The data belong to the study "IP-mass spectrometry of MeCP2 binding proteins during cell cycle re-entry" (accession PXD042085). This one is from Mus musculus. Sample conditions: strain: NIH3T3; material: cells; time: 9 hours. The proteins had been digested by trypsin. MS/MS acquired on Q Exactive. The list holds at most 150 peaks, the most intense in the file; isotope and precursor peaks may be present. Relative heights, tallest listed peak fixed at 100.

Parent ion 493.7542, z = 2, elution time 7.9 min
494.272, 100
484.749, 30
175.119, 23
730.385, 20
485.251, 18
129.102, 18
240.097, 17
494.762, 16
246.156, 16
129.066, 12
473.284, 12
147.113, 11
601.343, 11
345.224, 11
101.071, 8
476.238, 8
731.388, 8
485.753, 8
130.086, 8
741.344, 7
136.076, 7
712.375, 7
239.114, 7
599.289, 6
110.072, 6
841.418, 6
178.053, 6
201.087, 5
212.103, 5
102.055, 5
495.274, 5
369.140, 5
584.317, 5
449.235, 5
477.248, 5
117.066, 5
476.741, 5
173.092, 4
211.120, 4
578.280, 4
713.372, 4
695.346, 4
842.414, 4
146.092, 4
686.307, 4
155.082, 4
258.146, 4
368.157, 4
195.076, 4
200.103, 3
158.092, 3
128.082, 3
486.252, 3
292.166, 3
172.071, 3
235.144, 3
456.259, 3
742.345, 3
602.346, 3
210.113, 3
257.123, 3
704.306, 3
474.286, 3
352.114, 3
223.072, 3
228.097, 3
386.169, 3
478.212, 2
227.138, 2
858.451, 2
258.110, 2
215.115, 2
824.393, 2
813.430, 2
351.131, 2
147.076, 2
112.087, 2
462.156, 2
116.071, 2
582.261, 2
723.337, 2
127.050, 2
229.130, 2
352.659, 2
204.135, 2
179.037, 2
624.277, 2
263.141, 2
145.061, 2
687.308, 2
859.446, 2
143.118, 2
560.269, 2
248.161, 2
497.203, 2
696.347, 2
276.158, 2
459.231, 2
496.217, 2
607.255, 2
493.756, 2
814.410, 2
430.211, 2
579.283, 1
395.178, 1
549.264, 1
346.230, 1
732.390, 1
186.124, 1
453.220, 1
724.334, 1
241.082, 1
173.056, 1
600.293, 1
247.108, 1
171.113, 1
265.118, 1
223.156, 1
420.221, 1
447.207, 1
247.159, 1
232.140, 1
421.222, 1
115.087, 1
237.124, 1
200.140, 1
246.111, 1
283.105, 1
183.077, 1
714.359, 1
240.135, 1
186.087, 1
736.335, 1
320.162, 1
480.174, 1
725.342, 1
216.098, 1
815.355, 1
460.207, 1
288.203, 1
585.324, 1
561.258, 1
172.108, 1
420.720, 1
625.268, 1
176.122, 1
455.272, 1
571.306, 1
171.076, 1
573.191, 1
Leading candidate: QQEQQVAR
How sure: 99%
Modified residues: none
Chemical formula: C39H67N15O15
Precursor error: -0.3 ppm
Explained intensity: 43%
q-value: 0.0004
Taxon: Mus musculus
Order taken from the database: none
Explained peaks:
- a1+, 101.071
- E immonium, 102.055
- R-NH3 immonium, 112.087
- int. VA-CO, 143.118
- y1-NH3+, 158.092
- int. VA, 171.113
- y1+, 175.119
- y1+ isotope, 176.122
- a2+, 229.130
- b2-H2O+, 239.114
- b2-NH3+, 240.097
- y2+, 246.156
- y2+ isotope, 247.159
- b2+, 257.123
- int. QE, 258.110
- y3+, 345.224
- y3+ isotope, 346.230
- b3-H2O+, 368.157
- b3-NH3+, 369.140
- b3+, 386.169
- y4-H2O+, 455.272
- y4-NH3+, 456.259
- y4+, 473.284
- y4+ isotope, 474.286
- precursor-H2O++, 484.749
- precursor-H2O++ isotope, 485.251
- precursor-H2O++ 2nd isotope, 485.753
- precursor-H2O++ 3rd isotope, 486.252
- precursor++, 493.756
- b4-H2O+, 496.217
- b4-NH3+, 497.203
- y5-NH3+, 584.317
- y5-NH3+ isotope, 585.324
- y5+, 601.343
- y5+ isotope, 602.346
- b5-H2O+, 624.277
- b5-NH3+, 625.268
- y6-H2O+, 712.375
- y6-H2O+ isotope, 713.372
- b6-H2O+, 723.337
- b6-H2O+ isotope, 724.334
- b6-H2O+ 2nd isotope, 725.342
- y6+, 730.385
- y6+ isotope, 731.388
- y6+ 2nd isotope, 732.390
- b6+, 741.344
- b6+ isotope, 742.345
- y7-NH3+, 841.418
- y7-NH3+ isotope, 842.414
- y7+, 858.451
- y7+ isotope, 859.446